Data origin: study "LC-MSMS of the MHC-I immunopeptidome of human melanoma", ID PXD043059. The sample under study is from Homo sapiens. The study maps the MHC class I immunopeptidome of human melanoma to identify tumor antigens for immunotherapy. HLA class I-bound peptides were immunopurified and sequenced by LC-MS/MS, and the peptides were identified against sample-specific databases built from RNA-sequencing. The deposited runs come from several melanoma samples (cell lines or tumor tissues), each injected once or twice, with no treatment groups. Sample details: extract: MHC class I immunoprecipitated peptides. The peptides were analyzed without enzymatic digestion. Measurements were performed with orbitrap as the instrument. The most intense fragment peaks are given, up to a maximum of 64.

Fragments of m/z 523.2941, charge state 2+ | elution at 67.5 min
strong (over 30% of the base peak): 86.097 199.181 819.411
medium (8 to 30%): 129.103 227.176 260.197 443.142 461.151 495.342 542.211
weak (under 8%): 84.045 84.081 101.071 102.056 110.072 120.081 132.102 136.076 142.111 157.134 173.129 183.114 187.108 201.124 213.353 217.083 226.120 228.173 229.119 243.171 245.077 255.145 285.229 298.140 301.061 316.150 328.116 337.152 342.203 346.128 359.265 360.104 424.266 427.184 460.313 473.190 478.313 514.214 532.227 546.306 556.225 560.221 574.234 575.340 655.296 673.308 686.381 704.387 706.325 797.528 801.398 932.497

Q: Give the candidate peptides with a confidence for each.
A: ILDEDTVKL
Chance of being right: 0.99
Other candidates: nothing close

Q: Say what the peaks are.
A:
132.102 y1
260.197 y2
359.265 y3
460.313 y4
575.340 y5
704.387 y6
819.411 y7
932.497 y8
227.176 b2
342.203 b3
243.171 y2-NH3
801.398 y7-H2O
199.181 a2
173.129 TV-CO internal
183.114 TV-H2O internal
201.124 TV internal
217.083 DT internal
228.173 VK internal
229.119 LD internal
245.077 DE internal
298.140 DTV-H2O internal
316.150 DTV internal
360.104 DED internal
461.151 DEDT internal
473.190 LDED internal
84.045 imm. E-H2O
84.081 imm. K-NH3
86.097 imm. L/I
102.056 imm. E

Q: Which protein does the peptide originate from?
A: FRAS1-related extracellular matrix protein 1 (FREM1, Q5H8C1), residues 98 to 106.